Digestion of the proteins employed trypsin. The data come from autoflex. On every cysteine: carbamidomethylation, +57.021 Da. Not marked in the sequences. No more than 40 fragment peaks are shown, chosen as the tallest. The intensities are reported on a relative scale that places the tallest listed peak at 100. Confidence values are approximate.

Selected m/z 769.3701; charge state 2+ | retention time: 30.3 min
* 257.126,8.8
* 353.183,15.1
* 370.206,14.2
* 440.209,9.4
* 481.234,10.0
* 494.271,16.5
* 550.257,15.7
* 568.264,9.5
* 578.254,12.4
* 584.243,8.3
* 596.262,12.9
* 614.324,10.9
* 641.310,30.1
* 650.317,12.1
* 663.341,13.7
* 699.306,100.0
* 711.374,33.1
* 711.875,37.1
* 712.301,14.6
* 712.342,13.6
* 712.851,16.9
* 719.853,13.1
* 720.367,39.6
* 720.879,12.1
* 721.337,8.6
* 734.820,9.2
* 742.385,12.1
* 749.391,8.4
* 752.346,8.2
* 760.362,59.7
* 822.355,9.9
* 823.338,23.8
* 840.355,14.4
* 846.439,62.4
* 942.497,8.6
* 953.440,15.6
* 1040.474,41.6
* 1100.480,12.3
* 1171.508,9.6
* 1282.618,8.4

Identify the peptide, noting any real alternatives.
QQIQSIQQS(ph)IER - very strong

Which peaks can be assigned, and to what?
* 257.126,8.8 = b2
* 353.183,15.1 = b3-NH3
* 370.206,14.2 = b3
* 440.209,9.4 = unknown
* 481.234,10.0 = b4-NH3
* 494.271,16.5 = unknown
* 550.257,15.7 = unknown
* 568.264,9.5 = b5-NH3
* 578.254,12.4 = unknown
* 584.243,8.3 = y4
* 596.262,12.9 = unknown
* 614.324,10.9 = y5-H3PO4
* 641.310,30.1 = y10++
* 650.317,12.1 = unknown
* 663.341,13.7 = unknown
* 699.306,100.0 = unknown
* 711.374,33.1 = unknown
* 711.875,37.1 = unknown
* 712.301,14.6 = y5
* 712.342,13.6 = unknown
* 712.851,16.9 = unknown
* 719.853,13.1 = unknown
* 720.367,39.6 = unknown
* 720.879,12.1 = unknown
* 721.337,8.6 = unknown
* 734.820,9.2 = unknown
* 742.385,12.1 = y6-H3PO4
* 749.391,8.4 = unknown
* 752.346,8.2 = unknown
* 760.362,59.7 = precursor-H2O++
* 822.355,9.9 = y6-H2O
* 823.338,23.8 = y6-NH3
* 840.355,14.4 = y6
* 846.439,62.4 = unknown
* 942.497,8.6 = y8-H3PO4
* 953.440,15.6 = y7
* 1040.474,41.6 = y8
* 1100.480,12.3 = unknown
* 1171.508,9.6 = unknown
* 1282.618,8.4 = unknown

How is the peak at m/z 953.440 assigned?
The peak at m/z 953.440 belongs to y7, i.e. the last 7 residues (IQQSIER), charge 1+.

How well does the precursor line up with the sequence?
That is an error of -2.7 ppm, since the calculated m/z is 769.3721.

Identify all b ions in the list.
b2 and b3.